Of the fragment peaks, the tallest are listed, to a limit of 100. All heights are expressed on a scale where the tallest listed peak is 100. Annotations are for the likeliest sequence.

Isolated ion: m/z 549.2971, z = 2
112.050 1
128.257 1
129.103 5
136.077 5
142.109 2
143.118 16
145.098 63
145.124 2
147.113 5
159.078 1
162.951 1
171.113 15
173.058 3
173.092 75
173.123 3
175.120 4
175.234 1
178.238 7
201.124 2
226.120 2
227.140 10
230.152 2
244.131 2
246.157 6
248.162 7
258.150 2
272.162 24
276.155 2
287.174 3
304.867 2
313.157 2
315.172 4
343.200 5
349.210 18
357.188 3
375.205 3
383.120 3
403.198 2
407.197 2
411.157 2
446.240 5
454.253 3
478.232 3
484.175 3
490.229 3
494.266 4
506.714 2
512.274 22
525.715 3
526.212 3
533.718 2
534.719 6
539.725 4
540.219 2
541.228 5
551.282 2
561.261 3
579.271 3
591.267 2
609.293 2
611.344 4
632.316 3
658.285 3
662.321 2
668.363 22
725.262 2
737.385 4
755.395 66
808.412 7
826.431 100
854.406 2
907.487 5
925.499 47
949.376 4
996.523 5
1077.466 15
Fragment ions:
147.11 y1 +K
248.16 y2 +T
349.21 y3 +T
512.27 y4 +Y
611.34 y5 +V
668.36 y6 +G
755.40 y7 +S
826.43 y8 +A
925.50 y9 +V
996.52 y10 +A
173.09 b2 +TA
272.16 b3 +V
343.20 b4 +A
129.10 y1-18
230.15 y2-18
494.27 y4-18
737.39 y7-18
808.41 y8-18
907.49 y9-18
454.25 y9-18^2
145.10 a2
143.12 internal-AV-28
159.08 internal-AS
171.11 internal-AV
226.12 internal-SGV-18
244.13 internal-SGV
136.08 imm. Y
Sequence: TAVASGVYTTK (confidence 0.99)
Mass error: +2.9 ppm; Protein match: Uncharacterized protein (I4F81_000496, A0ACC3BIZ8); Protein positions: 123-133; Observed mass: 1096.580 Da; Order taken from the database: none

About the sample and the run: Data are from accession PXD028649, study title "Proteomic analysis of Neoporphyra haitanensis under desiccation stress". The sample material stems from Pyropia haitanensis. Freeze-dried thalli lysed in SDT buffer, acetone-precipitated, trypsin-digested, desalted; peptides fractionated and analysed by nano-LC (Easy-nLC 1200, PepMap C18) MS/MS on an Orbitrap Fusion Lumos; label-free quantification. The sample: material: thalli; treatment: hydrated (control). The protease here was trypsin. Acquisition details: instrument Orbitrap Fusion Lumos, fragmentation HCD.